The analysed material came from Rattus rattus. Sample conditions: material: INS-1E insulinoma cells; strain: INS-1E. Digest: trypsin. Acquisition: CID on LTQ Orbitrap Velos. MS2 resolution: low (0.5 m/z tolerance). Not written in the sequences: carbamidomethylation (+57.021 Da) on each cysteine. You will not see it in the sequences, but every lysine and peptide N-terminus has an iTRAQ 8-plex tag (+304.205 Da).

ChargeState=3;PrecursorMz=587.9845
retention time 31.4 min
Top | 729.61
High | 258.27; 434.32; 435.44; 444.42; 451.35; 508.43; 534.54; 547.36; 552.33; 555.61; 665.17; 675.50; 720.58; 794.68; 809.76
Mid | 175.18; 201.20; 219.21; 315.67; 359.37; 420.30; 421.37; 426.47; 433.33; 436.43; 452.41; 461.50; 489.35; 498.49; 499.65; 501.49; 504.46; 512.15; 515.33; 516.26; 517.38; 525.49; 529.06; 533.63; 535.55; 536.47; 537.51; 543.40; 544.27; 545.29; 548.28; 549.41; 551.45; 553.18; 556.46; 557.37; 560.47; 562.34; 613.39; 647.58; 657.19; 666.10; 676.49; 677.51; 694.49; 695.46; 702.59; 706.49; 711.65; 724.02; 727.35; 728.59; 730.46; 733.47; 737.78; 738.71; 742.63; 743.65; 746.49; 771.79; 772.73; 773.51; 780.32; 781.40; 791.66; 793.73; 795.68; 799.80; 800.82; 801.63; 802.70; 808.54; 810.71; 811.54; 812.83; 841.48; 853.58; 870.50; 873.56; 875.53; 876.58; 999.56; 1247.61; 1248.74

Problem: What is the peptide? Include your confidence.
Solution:
- ELQAEQEDRALR (firm)

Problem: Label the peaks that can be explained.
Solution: y1 at 175.18, y4(2+) at 258.27, y3 at 359.37, b1 at 434.32, y7(2+) at 444.42, y4 at 515.33, y9(2+) at 544.27, b2 at 547.36, b2 M+1 at 548.28, y5-NH3 at 613.39, y11(2+) at 665.17, b3 at 675.50, b3 M+1 at 676.49, b9(2+) at 702.59, b4 at 746.49, b11(2+) at 794.68, b5 at 875.53, b5 M+1 at 876.58, b8 at 1247.61, b8 M+1 at 1248.74